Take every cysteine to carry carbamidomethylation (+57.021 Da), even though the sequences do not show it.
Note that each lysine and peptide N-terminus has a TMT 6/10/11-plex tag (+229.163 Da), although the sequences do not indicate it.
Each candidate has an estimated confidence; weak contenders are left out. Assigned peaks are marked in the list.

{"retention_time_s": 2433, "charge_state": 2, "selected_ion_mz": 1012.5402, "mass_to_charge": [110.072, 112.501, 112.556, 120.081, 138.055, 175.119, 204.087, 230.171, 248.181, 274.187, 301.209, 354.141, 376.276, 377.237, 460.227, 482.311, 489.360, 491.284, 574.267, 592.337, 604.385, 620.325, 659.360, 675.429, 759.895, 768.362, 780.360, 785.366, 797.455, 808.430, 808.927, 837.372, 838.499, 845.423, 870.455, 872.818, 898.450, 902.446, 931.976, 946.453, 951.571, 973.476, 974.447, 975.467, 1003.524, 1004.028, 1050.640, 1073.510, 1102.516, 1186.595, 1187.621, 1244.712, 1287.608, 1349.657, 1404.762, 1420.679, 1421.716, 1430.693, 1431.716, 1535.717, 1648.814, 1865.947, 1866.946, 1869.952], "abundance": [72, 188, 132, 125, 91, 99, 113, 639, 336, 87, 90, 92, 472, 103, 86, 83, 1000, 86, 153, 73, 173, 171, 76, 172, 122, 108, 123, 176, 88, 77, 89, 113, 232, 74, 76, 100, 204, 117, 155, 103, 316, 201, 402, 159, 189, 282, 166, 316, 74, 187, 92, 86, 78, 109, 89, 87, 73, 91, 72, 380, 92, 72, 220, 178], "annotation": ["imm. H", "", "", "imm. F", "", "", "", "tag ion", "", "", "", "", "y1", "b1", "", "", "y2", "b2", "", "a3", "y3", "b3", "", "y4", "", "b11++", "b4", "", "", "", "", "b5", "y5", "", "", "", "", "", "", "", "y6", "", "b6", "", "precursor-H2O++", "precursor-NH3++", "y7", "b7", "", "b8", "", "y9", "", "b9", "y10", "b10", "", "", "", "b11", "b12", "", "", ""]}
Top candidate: FNECGHVLYADIK (confident, 99%)
Share of listed intensity explained: 60%

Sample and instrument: The sample under study is from Rattus norvegicus. The sample: material: adenohypophysis; multiplexed conditions: negative control and GnRH (gonadorelin) treated. The protein sample was treated with trypsin for digestion. MS2 spectra: HCD, acquired on Q Exactive HF.